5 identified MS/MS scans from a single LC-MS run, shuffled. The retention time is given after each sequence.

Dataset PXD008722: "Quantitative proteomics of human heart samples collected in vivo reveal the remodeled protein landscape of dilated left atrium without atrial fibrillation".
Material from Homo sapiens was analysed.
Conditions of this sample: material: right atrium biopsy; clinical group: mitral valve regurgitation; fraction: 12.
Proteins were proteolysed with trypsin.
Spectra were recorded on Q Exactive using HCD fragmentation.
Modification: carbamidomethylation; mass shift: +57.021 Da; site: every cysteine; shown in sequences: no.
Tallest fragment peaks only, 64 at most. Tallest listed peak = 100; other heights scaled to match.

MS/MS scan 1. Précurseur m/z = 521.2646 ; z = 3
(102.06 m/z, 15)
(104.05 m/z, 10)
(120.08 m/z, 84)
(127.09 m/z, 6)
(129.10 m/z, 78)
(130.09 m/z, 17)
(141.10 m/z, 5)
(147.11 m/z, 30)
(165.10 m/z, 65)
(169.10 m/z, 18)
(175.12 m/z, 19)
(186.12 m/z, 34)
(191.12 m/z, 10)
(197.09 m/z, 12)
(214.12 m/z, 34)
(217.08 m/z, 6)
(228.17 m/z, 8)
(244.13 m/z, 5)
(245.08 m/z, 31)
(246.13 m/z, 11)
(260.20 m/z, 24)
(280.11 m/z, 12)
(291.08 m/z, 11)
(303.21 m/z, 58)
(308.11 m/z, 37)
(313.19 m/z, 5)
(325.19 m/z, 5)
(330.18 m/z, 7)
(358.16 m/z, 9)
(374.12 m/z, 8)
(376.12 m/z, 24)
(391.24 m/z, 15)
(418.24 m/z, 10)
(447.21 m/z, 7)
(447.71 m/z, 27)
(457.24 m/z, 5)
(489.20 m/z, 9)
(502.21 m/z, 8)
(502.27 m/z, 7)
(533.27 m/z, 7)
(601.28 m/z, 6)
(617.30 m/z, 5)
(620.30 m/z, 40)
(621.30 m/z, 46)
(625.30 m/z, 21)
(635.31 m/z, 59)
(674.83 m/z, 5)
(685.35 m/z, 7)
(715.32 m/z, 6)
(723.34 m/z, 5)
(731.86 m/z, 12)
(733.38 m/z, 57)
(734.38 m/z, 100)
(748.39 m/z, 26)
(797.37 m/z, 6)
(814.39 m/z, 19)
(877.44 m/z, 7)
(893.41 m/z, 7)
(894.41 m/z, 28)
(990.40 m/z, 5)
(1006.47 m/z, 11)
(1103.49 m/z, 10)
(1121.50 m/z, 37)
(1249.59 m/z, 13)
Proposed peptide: VNVKN[+0.9840]EEIDEMIK, 99%
Explained peaks:
mz,ion
147.11,y_1
260.20,y_2
391.24,y_3
635.31,y_5
748.39,y_6
877.44,y_7
1006.47,y_8
1121.50,y_9
1249.59,y_10
625.30,y_10++
674.83,y_11++
731.86,y_12++
214.12,b_2
313.19,b_3
685.35,b_6
814.39,b_7
129.10,y_1-H2O
130.09,y_1-NH3
502.27,y_4-H2O
617.30,y_5-H2O
1103.49,y_9-H2O
723.34,y_12-NH3++
197.09,b_2-NH3
797.37,b_7-NH3
186.12,a_2
358.16,EID internal
374.12,N[+0.9840]EE internal
376.12,DEM internal
457.24,NVKN[+0.9840] internal
489.20,IDEM internal
502.21,KN[+0.9840]EE internal
102.06,immonium E
104.05,immonium M
RT: 35.0 min

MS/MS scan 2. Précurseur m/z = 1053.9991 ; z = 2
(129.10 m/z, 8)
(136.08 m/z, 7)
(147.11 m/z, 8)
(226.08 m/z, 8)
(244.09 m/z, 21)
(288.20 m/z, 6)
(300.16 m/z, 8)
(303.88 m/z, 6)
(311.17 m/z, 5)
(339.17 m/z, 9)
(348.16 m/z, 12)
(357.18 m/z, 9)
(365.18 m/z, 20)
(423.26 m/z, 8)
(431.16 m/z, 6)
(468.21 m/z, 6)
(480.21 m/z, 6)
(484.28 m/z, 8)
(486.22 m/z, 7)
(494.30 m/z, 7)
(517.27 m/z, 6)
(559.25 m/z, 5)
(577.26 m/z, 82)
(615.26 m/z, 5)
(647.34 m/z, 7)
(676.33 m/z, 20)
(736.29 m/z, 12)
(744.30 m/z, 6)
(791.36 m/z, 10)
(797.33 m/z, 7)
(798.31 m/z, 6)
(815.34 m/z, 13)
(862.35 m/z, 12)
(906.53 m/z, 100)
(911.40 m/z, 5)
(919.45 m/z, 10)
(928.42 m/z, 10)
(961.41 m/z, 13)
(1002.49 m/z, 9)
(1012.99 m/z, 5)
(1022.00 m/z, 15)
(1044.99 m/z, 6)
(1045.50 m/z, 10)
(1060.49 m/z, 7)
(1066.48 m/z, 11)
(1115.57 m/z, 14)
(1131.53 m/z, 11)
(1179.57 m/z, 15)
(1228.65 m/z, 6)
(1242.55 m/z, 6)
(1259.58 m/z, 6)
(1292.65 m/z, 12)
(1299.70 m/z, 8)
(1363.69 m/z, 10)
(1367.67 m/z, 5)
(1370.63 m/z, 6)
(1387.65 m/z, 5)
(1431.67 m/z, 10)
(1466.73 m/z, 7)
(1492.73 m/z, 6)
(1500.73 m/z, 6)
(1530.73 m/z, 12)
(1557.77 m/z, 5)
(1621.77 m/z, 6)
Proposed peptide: ENLEEEAIIM[+15.9949]KDVPDW[+31.9898]K, 90%
Explained peaks:
mz,ion
147.11,y_1
365.18,y_2
480.21,y_3
577.26,y_4
676.33,y_5
791.36,y_6
919.45,y_7
1066.48,y_8
1179.57,y_9
1292.65,y_10
1363.69,y_11
1492.73,y_12
1621.77,y_13
244.09,b_2
357.18,b_3
486.22,b_4
615.26,b_5
744.30,b_6
815.34,b_7
928.42,b_8
1431.67,b_12
1530.73,b_13
129.10,y_1-H2O
348.16,y_2-NH3
559.25,y_4-H2O
1002.49,y_8-CH4SO
1115.57,y_9-CH4SO
1228.65,y_10-CH4SO
1299.70,y_11-CH4SO
1557.77,y_13-CH4SO
226.08,b_2-H2O
339.17,b_3-H2O
468.21,b_4-H2O
797.33,b_7-H2O
798.31,b_7-NH3
911.40,b_8-NH3
1367.67,b_12-CH4SO
1466.73,b_13-CH4SO
1022.00,precursor-CH4SO++
1044.99,precursor-H2O++
431.16,PDW[+31.9898] internal
RT: 47.4 min

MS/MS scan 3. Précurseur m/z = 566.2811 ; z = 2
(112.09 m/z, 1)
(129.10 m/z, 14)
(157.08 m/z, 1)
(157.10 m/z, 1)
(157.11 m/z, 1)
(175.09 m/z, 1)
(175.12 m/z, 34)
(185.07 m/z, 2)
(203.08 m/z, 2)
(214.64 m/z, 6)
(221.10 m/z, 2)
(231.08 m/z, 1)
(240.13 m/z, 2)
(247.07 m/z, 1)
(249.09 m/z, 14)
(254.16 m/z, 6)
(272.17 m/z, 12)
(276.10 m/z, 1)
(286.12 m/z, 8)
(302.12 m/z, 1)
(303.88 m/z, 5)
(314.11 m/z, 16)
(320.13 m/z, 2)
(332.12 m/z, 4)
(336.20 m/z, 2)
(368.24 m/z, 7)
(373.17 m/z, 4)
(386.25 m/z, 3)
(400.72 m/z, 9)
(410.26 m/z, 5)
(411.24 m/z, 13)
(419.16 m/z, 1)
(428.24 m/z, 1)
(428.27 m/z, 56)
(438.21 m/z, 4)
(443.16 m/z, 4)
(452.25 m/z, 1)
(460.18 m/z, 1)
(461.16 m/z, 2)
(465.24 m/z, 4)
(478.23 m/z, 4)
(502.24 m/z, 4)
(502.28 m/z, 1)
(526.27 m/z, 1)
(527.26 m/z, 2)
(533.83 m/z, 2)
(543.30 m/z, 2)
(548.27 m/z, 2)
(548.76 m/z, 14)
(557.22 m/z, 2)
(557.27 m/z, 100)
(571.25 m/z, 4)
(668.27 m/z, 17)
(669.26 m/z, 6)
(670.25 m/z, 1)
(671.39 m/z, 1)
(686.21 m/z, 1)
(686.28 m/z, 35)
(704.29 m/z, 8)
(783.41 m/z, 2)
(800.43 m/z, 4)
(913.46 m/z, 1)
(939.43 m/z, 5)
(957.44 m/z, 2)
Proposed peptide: W[+15.9949]EEKDPRR, 90%
Explained peaks:
mz,ion
175.12,y_1
428.27,y_3
543.30,y_4
671.39,y_5
336.20,y_5++
800.43,y_6
400.72,y_6++
465.24,y_7++
332.12,b_2
461.16,b_3
704.29,b_5
957.44,b_7
157.11,y_1-H2O
410.26,y_3-H2O
411.24,y_3-NH3
526.27,y_4-NH3
783.41,y_6-NH3
314.11,b_2-H2O
443.16,b_3-H2O
571.25,b_4-H2O
686.28,b_5-H2O
939.43,b_7-H2O
175.09,a_1
557.27,precursor-H2O++
254.16,PR internal
373.17,EKD internal
112.09,immonium R-NH3
RT: 6.9 min

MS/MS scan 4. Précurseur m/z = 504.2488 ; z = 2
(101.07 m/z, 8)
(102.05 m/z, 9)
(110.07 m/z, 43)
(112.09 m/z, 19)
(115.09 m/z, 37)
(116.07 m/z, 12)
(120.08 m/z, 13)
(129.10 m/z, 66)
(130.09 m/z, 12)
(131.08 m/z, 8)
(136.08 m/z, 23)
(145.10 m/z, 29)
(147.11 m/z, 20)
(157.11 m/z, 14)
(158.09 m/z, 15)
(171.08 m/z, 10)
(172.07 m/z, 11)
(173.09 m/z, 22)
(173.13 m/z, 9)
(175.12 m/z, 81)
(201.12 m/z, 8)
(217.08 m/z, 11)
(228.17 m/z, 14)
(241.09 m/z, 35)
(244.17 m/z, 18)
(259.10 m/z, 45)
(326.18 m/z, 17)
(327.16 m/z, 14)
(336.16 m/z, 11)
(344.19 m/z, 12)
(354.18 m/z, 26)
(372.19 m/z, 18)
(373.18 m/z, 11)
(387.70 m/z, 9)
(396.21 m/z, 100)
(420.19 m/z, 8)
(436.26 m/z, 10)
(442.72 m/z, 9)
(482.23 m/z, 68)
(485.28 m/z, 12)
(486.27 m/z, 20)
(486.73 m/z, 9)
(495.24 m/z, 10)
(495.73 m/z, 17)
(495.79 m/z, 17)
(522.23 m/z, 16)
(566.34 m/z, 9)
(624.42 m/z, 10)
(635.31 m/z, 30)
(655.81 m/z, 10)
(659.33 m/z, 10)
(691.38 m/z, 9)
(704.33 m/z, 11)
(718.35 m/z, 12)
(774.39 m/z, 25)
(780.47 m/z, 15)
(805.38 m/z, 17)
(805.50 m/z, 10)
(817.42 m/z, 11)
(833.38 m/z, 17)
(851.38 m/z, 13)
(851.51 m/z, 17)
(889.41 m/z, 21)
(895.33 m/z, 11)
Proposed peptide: TDRLW[+31.9898]ER, 90%
Explained peaks:
mz,ion
175.12,y_1
522.23,y_3
635.31,y_4
396.21,y_5++
217.08,b_2
373.18,b_3
486.27,b_4
704.33,b_5
833.38,b_6
157.11,y_1-H2O
158.09,y_1-NH3
774.39,y_5-NH3
387.70,y_5-NH3++
889.41,y_6-NH3
805.38,a_6
495.24,precursor-H2O++
495.73,precursor-NH3++
102.05,immonium E
112.09,immonium R-NH3
RT: 16.4 min

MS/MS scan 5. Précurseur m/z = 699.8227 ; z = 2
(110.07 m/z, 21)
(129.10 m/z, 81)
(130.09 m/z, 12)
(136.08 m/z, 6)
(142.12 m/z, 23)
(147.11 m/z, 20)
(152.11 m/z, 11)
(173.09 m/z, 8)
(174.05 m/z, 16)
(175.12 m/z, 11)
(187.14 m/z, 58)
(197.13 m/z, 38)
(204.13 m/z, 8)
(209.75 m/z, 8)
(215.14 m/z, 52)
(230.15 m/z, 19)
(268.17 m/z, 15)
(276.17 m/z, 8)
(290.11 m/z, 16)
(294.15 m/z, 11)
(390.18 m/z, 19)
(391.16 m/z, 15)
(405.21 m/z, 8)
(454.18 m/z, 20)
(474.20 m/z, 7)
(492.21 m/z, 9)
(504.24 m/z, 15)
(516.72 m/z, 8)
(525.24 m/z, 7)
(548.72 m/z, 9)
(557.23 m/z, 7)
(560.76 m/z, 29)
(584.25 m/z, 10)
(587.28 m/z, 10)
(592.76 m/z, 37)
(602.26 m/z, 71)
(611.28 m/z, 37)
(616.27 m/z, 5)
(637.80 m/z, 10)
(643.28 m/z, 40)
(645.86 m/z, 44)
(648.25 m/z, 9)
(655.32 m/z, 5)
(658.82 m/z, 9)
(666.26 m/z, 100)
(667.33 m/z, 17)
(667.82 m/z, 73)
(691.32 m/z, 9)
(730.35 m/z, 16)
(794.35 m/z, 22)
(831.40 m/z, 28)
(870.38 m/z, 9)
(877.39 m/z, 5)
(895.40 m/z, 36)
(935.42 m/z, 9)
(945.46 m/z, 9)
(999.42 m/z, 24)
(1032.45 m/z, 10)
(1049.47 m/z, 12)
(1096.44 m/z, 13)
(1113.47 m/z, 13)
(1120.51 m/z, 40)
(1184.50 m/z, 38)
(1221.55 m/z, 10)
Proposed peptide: LTAW[+31.9898]TKPDCM[+15.9949]K, 90%
Explained peaks:
mz,ion
147.11,y_1
294.15,y_2
454.18,y_3
666.26,y_5
794.35,y_6
895.40,y_7
1113.47,y_8
557.23,y_8++
1184.50,y_9
592.76,y_9++
643.28,y_10++
215.14,b_2
504.24,b_4
945.46,b_8
129.10,y_1-H2O
130.09,y_1-NH3
230.15,y_2-CH4SO
390.18,y_3-CH4SO
602.26,y_5-CH4SO
648.25,y_5-H2O
730.35,y_6-CH4SO
831.40,y_7-CH4SO
877.39,y_7-H2O
1049.47,y_8-CH4SO
1096.44,y_8-NH3
525.24,y_8-CH4SO++
548.72,y_8-NH3++
1120.51,y_9-CH4SO
560.76,y_9-CH4SO++
1221.55,y_10-CH4SO
611.28,y_10-CH4SO++
197.13,b_2-H2O
268.17,b_3-H2O
587.28,b_5-H2O
187.14,a_2
667.82,precursor-CH4SO++
173.09,TA internal
290.11,AW[+31.9898] internal
391.16,TAW[+31.9898] internal
492.21,TAW[+31.9898]T internal
RT: 17.6 min